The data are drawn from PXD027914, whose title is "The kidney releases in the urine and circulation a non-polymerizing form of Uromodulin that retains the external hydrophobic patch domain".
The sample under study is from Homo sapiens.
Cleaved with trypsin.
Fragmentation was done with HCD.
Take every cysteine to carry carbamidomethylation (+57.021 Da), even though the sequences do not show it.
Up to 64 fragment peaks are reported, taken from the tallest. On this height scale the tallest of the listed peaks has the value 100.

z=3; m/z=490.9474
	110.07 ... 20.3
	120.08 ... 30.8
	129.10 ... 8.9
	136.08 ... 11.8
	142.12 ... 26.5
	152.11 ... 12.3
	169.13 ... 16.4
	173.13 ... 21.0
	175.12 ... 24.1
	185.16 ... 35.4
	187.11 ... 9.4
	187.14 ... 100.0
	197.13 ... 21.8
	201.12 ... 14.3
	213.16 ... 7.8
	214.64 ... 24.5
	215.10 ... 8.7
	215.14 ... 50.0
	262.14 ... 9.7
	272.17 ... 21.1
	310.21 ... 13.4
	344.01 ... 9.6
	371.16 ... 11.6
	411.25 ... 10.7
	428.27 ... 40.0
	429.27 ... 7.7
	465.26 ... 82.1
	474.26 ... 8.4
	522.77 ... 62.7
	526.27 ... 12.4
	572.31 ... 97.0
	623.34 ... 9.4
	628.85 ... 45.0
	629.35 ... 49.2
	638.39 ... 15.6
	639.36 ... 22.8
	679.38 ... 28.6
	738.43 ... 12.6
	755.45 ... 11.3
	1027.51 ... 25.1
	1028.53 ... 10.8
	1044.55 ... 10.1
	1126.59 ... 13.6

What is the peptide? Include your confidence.
LTIVN[Deamidated]SSVLDRPR
Probability: 0.99

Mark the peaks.
175.12 → y1
185.16 → int(IV-CO)
187.11 → int(SV)
187.14 → a2
197.13 → b2-H2O
213.16 → int(IV)
214.64 → y3^2
215.10 → int(VN[Deamidated])
215.14 → b2
272.17 → y2
310.21 → b3-H2O
411.25 → y3-NH3
428.27 → y3
465.26 → y8^2
522.77 → y9^2
526.27 → y4-NH3
572.31 → y10^2
628.85 → y11^2
629.35 → b6
639.36 → y5-NH3
679.38 → y12^2
738.43 → y6-NH3
755.45 → y6
1027.51 → y9-NH3
1044.55 → y9
1126.59 → y10-NH3

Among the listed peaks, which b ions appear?
b2 and b6.

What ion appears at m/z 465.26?
The ion at m/z 465.26 is y8^2, corresponding to the last 8 residues (SSVLDRPR), charge 2+.

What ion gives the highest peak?
That's a2 at m/z 187.14, in other words the first 2 residues (LT), charge 1+, minus CO.

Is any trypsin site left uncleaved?
No missed cleavages.